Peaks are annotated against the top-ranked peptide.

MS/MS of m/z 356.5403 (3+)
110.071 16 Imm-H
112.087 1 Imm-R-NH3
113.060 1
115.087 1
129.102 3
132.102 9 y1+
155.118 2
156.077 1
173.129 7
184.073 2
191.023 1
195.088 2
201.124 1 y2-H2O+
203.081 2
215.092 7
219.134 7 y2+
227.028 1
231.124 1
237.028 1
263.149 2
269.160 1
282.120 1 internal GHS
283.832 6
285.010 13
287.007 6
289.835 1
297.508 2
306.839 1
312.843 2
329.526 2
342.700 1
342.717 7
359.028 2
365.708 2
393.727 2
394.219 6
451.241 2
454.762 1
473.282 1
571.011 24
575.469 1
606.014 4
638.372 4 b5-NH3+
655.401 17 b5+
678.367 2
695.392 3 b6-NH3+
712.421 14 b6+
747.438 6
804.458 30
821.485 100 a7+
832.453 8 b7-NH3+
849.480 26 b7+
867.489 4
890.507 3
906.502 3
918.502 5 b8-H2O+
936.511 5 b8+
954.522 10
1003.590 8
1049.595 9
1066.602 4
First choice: KRRVDGHSL
How sure: 99%
Mods: none | Share of listed intensity explained: 52% | Cleavages seen: 4 of 8 | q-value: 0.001 | Protein: Bromodomain and PHD finger-containing protein 3 (BRPF3, Q9ULD4) | Protein positions: 170-178 | Protein's organism: Homo sapiens | Observed mass: 1066.599 Da | Residues the ladder does not order: K1-D5

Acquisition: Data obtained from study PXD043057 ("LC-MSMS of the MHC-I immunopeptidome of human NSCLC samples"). The sample originates from Homo sapiens. Conditions of this sample: material: lung tumor tissue; clinical group: non-small cell lung carcinoma; extract: MHC class I immunoprecipitation (W6/32), eluted peptides. The samples were not digested with a protease. Mass spectrometer: orbitrap.